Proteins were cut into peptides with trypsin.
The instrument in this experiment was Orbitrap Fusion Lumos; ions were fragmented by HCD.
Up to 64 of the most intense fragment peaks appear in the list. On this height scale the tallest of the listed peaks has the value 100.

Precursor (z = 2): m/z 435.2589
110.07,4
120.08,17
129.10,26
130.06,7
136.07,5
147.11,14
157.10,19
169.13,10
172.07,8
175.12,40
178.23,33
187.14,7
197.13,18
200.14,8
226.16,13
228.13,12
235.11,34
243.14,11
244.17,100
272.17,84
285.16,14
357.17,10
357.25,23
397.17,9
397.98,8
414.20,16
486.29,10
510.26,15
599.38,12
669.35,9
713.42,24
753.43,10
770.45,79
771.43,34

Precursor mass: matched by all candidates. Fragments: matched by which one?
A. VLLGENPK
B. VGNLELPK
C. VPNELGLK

B
Per candidate, the matched b and y ions number 3 for A, 8 for B and 3 for C.

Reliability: 99%
Ions assigned:
| m/z | ion |
|---|---|
| 129.10 | a2 |
| 147.11 | y1 |
| 157.10 | b2 |
| 172.07 | internal GN |
| 200.14 | internal NL-CO |
| 226.16 | y2-H2O |
| 228.13 | internal NL |
| 243.14 | internal LE |
| 244.17 | y2 |
| 285.16 | internal GNL |
| 357.25 | y3 |
| 486.29 | y4 |
| 599.38 | y5 |
| 713.42 | y6 |
| 753.43 | y7-NH3 |
| 770.45 | y7 |